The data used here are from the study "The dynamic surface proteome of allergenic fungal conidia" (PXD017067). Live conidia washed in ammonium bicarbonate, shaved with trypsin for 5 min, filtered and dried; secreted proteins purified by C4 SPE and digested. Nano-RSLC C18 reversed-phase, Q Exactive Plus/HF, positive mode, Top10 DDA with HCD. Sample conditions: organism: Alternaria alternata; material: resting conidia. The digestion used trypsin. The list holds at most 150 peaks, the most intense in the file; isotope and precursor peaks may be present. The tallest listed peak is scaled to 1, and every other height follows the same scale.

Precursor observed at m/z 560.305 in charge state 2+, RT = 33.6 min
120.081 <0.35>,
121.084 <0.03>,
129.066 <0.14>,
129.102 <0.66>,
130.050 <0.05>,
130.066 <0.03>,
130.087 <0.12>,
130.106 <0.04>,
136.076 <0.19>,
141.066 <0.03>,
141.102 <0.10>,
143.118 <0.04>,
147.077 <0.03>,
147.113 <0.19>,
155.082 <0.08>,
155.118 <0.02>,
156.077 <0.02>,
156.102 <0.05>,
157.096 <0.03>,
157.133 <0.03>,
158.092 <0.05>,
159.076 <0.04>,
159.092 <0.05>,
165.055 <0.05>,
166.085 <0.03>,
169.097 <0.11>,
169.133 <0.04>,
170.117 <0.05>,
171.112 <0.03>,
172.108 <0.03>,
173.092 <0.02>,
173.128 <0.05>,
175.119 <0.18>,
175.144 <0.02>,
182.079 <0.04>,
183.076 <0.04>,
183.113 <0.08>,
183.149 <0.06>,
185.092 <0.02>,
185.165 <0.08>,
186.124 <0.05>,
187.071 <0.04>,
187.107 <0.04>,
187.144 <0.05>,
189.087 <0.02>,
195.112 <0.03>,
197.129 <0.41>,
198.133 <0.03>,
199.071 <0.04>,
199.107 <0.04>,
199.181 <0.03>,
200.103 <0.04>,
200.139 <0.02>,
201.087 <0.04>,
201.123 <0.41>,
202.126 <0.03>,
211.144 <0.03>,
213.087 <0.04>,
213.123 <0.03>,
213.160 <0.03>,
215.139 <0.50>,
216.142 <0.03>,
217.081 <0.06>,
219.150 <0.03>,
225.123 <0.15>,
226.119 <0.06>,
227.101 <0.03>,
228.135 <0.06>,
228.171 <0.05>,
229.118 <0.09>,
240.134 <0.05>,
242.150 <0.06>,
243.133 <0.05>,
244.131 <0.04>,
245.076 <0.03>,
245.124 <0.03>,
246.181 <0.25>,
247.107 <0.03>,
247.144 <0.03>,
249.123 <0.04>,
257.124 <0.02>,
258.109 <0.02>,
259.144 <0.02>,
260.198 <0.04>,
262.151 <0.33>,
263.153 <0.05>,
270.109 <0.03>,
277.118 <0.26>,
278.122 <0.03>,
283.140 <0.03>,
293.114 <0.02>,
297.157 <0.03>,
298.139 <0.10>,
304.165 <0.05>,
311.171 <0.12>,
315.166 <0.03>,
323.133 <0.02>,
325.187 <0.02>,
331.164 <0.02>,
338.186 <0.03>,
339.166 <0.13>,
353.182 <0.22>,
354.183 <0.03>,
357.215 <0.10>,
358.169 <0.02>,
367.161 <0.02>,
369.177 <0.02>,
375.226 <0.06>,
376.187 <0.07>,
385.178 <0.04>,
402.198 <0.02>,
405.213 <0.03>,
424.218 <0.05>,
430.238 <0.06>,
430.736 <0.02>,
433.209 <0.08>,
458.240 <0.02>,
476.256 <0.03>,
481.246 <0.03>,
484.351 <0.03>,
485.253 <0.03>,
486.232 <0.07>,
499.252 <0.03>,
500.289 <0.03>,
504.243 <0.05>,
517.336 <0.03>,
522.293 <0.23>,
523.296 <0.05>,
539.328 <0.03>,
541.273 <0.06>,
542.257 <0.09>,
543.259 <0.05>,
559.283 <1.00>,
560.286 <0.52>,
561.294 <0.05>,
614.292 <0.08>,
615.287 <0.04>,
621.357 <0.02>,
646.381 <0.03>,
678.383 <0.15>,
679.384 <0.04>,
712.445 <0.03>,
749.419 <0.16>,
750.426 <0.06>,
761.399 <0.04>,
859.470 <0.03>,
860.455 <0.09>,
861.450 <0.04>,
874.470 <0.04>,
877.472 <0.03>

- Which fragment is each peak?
  y(1) +K at 147.113, y(2) +V at 246.181, y(3) +E at 375.226, y(4) +F at 522.293, y(5) +V at 621.357, y(6) +G at 678.383, y(7) +A at 749.419, y(8) +Q at 877.472, b(2) +EI at 243.133, b(5) +QAG at 499.252, y(1)-H2O at 129.102, y(1)-NH3 at 130.087, y(2)-H2O at 228.171, y(3)-H2O at 357.215, y(8)-H2O at 859.470, y(8)-NH3 at 860.455, y(8)-H2O 2+ at 430.238, b(2)-H2O at 225.123, b(3)-H2O at 353.182, b(4)-H2O at 424.218, a(2) at 215.139, AGV internal at 228.135, QAG internal at 257.124, GVF internal at 304.165, VFE internal at 376.187, GVFE internal at 433.209, immonium F at 120.081, immonium F 13C at 121.084, a(2) 13C at 216.142, b(3)-H2O 13C at 354.183, y(8)-H2O 2+ 13C at 430.736, y(4) 13C at 523.296, y(6) 13C at 679.384, y(7) 13C at 750.426

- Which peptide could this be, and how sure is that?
  EIQAGVFEVK [secure]